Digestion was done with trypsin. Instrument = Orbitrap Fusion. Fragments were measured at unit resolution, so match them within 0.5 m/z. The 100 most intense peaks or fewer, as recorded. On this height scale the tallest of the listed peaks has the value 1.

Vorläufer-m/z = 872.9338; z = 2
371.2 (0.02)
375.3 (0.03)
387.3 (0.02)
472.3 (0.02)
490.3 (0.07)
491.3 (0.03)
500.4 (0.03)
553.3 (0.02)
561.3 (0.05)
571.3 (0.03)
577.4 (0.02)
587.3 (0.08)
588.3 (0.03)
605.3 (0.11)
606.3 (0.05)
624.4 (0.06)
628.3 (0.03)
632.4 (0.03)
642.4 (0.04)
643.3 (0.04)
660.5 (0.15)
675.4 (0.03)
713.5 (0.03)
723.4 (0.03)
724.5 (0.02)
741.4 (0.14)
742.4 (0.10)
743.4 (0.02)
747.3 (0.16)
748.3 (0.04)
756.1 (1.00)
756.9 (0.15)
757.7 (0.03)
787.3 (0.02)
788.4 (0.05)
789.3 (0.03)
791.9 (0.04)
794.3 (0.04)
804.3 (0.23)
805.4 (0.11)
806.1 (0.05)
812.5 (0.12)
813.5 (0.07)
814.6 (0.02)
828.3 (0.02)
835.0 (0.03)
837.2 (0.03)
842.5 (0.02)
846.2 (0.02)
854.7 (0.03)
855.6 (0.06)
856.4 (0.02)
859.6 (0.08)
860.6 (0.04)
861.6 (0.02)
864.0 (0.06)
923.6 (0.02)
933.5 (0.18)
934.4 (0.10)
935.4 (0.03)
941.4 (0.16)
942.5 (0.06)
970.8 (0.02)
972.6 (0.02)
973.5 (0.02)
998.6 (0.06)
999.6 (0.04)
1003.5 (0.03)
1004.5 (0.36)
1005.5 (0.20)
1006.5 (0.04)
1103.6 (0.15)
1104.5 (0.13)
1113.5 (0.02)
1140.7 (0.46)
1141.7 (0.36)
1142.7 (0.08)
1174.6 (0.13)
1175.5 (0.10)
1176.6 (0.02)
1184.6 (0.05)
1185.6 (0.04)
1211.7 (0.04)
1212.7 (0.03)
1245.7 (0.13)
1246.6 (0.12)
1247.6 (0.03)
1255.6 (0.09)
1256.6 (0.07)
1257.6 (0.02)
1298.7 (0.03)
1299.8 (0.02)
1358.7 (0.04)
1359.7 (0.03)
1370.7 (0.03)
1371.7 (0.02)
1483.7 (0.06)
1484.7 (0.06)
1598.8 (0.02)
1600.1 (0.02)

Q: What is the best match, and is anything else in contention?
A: TGEVIAAVAEGDAADIDK, 0.99

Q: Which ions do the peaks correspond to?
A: 375.3 (y3), 387.3 (b4), 490.3 (y4), 491.3 (y4 isotope), 500.4 (b5), 553.3 (b6-H2O), 561.3 (y5), 571.3 (b6), 624.4 (b7-H2O), 632.4 (y6), 642.4 (b7), 713.5 (a8), 723.4 (b8-H2O), 724.5 (b8-H2O isotope), 741.4 (b8), 747.3 (y7), 748.3 (y7 isotope), 787.3 (y8-NH3), 804.3 (y8), 805.4 (y8 isotope), 812.5 (b9), 813.5 (b9 isotope), 864.0 (precursor-H2O^2+), 923.6 (b10-H2O), 933.5 (y9), 934.4 (y9 isotope), 941.4 (b10), 942.5 (b10 isotope), 998.6 (b11), 999.6 (b11 isotope), 1004.5 (y10), 1005.5 (y10 isotope), 1103.6 (y11), 1104.5 (y11 isotope), 1113.5 (b12), 1174.6 (y12), 1175.5 (y12 isotope), 1184.6 (b13), 1185.6 (b13 isotope), 1245.7 (y13), 1246.6 (y13 isotope), 1255.6 (b14), 1256.6 (b14 isotope), 1358.7 (y14), 1359.7 (y14 isotope), 1370.7 (b15), 1371.7 (b15 isotope), 1483.7 (b16), 1484.7 (b16 isotope), 1598.8 (b17)

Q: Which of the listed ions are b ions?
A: b4, b5, b6, b7, b8, b9, b10, b11, b12, b13, b14, b15, b16 and b17.